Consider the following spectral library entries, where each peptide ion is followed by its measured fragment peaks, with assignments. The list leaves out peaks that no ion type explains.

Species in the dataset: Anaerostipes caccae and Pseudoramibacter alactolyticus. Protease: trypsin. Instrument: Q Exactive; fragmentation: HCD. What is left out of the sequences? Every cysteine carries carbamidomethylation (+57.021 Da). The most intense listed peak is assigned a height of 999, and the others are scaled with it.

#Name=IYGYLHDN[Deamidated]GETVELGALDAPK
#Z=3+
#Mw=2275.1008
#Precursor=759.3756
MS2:
> 201.123 : 125 [TV internal]
> 229.119 : 133 [VE internal]
> 244.165 : 527 [y2+]
> 249.159 : 724 [a2+]
> 277.154 : 242 [b2+]
> 315.201 : 238 [y3+]
> 430.226 : 206 [y4+]
> 543.314 : 177 [y5+]
> 614.349 : 130 [y6+]
> 671.371 : 999 [y7+]
> 784.458 : 475 [y8+]
> 862.416 : 142 [b7+]
> 913.498 : 468 [y9+]
> 1012.567 : 132 [y10+]
> 1246.535 : 339 [b11-H2O+]
> 1264.557 : 268 [b11+]
> 1492.663 : 193 [b13+]
Est. probability: 0.90